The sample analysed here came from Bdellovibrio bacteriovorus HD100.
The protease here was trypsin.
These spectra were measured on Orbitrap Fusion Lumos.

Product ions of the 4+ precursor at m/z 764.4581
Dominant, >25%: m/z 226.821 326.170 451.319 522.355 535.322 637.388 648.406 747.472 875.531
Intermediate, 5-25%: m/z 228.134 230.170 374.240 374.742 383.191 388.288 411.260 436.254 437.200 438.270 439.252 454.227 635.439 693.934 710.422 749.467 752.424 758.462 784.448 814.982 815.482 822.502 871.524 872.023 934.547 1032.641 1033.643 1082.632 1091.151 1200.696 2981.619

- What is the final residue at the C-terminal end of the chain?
  The residue is lysine (K).

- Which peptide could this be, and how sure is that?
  {"[+304.2071]-MVIVQPLDLLNQIGK[+304.2071]FDAK[+304.2071]": "near certain, 99%"}

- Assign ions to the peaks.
  y1 451.32; y2 522.36; y3 637.39; y4 784.45; y7 2+ 693.93; y9 2+ 814.98; y10 2+ 871.52; b1 436.25; b2 535.32; b3 648.41; b4 747.47; b5 875.53; b8 1200.70; int VQ 228.13; int PLD 326.17; int IVQP 438.27; int PLDL 439.25; int QPLD 454.23; int GK[+304.2071]FD 752.42; y9 2+ 13C 815.48; y10 2+ 13C 872.02